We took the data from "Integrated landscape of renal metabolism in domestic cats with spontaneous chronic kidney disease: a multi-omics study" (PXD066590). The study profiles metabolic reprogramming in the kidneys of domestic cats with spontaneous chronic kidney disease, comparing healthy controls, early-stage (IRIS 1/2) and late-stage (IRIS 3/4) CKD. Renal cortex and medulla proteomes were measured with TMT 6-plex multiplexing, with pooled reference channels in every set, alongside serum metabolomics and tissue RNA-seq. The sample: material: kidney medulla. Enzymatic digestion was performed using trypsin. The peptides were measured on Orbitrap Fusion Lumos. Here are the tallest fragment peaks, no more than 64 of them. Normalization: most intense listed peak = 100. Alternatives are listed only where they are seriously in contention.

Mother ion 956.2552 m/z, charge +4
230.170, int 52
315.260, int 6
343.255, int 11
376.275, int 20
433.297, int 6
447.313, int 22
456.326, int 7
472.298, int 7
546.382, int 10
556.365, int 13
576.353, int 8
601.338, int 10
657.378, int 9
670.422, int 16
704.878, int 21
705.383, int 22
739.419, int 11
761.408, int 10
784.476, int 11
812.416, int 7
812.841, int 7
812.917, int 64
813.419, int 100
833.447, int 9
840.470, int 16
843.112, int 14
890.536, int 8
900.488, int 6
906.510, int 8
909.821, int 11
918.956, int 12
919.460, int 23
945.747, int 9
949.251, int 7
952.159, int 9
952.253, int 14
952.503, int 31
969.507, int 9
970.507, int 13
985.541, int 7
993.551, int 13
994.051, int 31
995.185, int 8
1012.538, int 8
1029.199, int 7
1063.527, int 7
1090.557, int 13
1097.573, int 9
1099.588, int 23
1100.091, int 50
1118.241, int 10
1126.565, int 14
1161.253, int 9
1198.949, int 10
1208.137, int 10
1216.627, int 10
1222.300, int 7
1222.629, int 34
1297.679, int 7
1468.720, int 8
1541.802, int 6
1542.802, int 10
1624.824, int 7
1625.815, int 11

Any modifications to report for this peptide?
Yes. Present: a TMT 6/10/11-plex tag on the N-terminus, a TMT 6/10/11-plex tag on K7, a TMT 6/10/11-plex tag on K14 and a TMT 6/10/11-plex tag on K25.

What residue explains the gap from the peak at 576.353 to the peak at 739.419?
The gap comes to 163.066. The residue that fits is tyrosine (Y), residue mass 163.063.

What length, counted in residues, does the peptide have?
Residue count: 25.

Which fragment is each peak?
376.275 is y1 | 447.313 is y2 | 576.353 is y3 | 739.419 is y4 | 840.470 is y5 | 969.507 is y6 | 1097.573 is y7 | 1297.679 is y9 | 1541.802 is y11 | 993.551 is y13²⁺ | 1099.588 is y15²⁺ | 343.255 is b1 | 472.298 is b2 | 601.338 is b3 | 704.878 is b8²⁺ | 1624.824 is b10 | 812.917 is b10²⁺ | 918.956 is b12²⁺ | 315.260 is a1 | 657.378 is int(PDSK[TMT6plex]) | 230.170 is tag ion | 705.383 is b8²⁺ 13C | 813.419 is b10²⁺ 13C | 919.460 is b12²⁺ 13C | 1100.091 is y15²⁺ 13C | 1542.802 is y11 13C | 1625.815 is b10 13C

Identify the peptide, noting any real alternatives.
[TMT6plex]-LEEMGFK[TMT6plex]DTDPDSK[TMT6plex]PFSLQETYEAK[TMT6plex]
Confidence: 99%
Lower-ranked matches: none

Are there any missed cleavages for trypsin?
1; cleavage was missed after K7.

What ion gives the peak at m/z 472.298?
The identity of the m/z 472.298 peak is b2: the first 2 residues (LE), charge 1+.

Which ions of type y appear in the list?
y1, y2, y3, y4, y5, y6, y7, y9, y11, y13 and y15.

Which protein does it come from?
Septin 11 (SEPTIN11, A0ABI8A0Q8), residues 459 to 483.